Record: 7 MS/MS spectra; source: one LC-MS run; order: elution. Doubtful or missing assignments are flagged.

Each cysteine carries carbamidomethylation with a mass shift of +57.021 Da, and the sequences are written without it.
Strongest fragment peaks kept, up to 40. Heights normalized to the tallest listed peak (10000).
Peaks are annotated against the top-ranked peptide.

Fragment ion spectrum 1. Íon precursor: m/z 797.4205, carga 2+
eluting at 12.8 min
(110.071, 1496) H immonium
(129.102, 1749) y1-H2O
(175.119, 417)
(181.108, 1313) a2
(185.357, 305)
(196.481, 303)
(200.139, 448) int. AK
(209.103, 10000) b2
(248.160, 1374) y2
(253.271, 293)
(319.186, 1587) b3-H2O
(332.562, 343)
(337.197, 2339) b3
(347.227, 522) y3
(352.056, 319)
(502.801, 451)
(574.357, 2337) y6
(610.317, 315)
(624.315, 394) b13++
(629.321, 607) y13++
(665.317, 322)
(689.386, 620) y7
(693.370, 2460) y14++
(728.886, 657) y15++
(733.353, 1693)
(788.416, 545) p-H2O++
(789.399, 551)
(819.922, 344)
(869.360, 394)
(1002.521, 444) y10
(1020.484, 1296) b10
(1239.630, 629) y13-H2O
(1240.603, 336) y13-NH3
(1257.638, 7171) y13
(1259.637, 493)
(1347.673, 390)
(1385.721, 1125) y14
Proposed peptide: HAKPSAANQN(deam)GGIVTK (prob. 99%)
Modified residues: deamidation on N10 | Chemical formula: C67H112N22O23 | Monoisotopic mass: 1592.8271 Da | Cleavages seen: 8 of 15

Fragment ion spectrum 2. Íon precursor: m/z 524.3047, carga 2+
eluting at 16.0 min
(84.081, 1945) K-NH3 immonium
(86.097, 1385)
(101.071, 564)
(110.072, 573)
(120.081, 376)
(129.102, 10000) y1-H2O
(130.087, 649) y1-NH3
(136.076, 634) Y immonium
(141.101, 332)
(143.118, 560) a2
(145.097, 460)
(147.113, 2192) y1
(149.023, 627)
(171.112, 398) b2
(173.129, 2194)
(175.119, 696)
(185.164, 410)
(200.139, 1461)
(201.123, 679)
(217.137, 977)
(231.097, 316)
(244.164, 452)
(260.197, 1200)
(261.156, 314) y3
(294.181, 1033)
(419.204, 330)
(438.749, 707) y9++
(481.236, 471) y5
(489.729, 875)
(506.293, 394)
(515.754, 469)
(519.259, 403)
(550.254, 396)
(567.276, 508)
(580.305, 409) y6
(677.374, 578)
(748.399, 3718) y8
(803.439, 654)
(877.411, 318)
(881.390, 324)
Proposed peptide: VAKPAVGYGGK isolated at M+1 (prob. 99%)
Modified residues: none | Chemical formula: C48H79N13O13 | Monoisotopic mass: 1045.5920 Da | Cleavages seen: 6 of 10

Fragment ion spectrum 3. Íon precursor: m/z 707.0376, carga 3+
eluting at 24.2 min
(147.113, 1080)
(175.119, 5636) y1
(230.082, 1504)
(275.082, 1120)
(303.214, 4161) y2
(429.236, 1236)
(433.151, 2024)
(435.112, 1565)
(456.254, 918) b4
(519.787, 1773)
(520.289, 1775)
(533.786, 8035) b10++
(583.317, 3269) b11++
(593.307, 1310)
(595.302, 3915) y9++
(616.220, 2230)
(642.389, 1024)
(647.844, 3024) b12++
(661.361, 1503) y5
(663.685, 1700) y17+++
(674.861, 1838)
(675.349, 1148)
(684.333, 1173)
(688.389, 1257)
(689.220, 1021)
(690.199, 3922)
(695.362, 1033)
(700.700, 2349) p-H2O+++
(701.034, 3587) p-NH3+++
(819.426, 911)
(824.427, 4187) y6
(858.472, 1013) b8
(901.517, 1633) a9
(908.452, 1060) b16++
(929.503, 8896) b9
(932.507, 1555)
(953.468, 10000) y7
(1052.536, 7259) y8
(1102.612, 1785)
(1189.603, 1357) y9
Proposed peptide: ERGITISTAHVEYQTEKR isolated at M+1 (prob. 99%)
Modified residues: none | Chemical formula: C90H148N28O31 | Monoisotopic mass: 2117.0865 Da | Cleavages seen: 10 of 17

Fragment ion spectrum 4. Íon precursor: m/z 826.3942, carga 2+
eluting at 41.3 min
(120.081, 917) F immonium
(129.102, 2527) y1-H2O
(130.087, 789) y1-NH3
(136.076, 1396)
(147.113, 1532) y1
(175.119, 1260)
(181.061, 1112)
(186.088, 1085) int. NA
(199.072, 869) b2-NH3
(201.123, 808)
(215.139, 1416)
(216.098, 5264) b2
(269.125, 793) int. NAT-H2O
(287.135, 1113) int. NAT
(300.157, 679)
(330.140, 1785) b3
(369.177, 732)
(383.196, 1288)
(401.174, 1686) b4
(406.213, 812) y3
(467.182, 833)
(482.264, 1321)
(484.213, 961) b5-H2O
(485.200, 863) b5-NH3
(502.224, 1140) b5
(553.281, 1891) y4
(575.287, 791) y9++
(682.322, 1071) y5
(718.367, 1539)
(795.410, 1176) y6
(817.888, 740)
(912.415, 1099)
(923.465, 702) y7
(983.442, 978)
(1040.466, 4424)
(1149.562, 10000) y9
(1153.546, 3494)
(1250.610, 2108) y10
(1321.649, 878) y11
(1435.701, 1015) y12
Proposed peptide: SQNATPEQLEFCVK isolated at M+1 (prob. 99%)
Modified residues: only the fixed ones | Chemical formula: C70H111N19O25S | Monoisotopic mass: 1649.7719 Da | Cleavages seen: 10 of 13

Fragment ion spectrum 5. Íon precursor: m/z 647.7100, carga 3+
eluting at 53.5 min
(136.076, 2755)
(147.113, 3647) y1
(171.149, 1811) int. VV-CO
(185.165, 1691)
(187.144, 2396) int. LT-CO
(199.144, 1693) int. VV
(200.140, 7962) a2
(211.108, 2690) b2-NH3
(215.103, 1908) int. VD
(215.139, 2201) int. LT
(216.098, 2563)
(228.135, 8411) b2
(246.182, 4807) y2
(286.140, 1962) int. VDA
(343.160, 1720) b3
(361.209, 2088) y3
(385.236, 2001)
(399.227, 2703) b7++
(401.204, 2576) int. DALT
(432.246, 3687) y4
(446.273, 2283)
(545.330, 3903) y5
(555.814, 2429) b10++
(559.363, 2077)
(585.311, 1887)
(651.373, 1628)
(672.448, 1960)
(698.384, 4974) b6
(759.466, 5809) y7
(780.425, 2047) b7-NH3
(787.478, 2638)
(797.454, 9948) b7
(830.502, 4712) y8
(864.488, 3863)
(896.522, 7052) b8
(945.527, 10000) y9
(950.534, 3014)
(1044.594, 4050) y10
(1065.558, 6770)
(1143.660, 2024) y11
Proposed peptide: VQDNKLVVVDALTLADVK isolated at M+1 (prob. 99%)
Modified residues: none | Chemical formula: C86H150N22O28 | Monoisotopic mass: 1939.0990 Da | Cleavages seen: 13 of 17

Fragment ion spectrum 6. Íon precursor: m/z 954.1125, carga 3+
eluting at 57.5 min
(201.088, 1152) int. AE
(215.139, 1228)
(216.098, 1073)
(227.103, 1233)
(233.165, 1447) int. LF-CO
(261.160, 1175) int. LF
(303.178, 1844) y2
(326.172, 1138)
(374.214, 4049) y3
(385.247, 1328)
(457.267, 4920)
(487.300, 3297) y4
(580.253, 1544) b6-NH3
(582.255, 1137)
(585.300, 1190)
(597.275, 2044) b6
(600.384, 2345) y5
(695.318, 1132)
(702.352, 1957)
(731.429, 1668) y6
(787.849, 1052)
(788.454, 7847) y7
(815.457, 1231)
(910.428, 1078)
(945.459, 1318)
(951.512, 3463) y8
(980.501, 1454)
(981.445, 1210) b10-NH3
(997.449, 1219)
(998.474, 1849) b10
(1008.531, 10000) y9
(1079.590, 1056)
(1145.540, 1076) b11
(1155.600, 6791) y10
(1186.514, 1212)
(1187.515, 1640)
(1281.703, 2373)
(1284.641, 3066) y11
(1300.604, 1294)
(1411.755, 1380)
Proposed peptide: GQGPAWSNSLFEDNAEFGYGMLLAQR isolated at M+2 (prob. 98%)
Modified residues: none | Chemical formula: C127H184N34O40S | Monoisotopic mass: 2857.3130 Da | Cleavages seen: 13 of 25

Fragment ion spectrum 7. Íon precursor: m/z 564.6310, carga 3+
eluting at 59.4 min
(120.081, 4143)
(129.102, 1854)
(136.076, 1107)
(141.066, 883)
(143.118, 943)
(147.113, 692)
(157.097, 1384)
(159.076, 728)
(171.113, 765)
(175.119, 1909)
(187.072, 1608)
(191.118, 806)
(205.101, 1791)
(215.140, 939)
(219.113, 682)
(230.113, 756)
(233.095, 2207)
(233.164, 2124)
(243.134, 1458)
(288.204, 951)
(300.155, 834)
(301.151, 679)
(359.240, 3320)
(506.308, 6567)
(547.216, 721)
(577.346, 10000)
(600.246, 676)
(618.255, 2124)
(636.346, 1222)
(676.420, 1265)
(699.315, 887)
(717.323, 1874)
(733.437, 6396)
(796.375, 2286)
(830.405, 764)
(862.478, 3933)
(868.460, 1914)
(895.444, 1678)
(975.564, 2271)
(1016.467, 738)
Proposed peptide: unidentified

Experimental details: Digestion protease: trypsin.